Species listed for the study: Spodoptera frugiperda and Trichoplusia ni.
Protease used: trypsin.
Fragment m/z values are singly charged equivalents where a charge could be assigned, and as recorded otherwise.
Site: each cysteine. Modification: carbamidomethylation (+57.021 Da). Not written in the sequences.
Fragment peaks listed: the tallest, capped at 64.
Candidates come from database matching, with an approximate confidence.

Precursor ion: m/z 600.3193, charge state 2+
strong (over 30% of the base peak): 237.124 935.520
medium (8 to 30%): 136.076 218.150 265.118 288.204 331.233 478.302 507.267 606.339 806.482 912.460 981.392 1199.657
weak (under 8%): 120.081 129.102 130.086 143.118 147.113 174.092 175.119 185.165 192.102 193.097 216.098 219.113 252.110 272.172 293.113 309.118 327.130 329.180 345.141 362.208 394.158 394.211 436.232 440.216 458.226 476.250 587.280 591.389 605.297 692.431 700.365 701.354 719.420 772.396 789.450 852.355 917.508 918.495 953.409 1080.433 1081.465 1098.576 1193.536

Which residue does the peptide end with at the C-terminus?
Lysine, i.e. K.

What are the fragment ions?
a2 (237.124), y8 (935.520), y7 (806.482), b2 (265.118), immonium Y (136.076), y4 (478.302), y2 (218.150), y3 (331.233), y8-17 (918.495), y8-18 (917.508), y5 (591.389), y1 (147.113), y6 (692.431), y9 (1098.576), internal-YE (293.113), internal-ENT (345.141), y7-17 (789.450), internal-NTL (329.180), internal-ENTL (458.226), internal-NTLF (476.250), y1-18 (129.102), internal-ENT-18 (327.130), immonium F (120.081), y1-17 (130.086), internal-TLF (362.208), internal-NT (216.098), b3 (394.158)

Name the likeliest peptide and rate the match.
TYENTLFLAK (confident)

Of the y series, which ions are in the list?
y1, y2, y3, y4, y5, y6, y7, y8 and y9.

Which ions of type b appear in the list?
b2 and b3.

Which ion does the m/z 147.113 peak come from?
That's y1 at m/z 147.113, in other words the last residue (K), charge 1+.

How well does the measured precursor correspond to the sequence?
Using the theoretical m/z of 600.3190, one obtains an error of +0.5 ppm.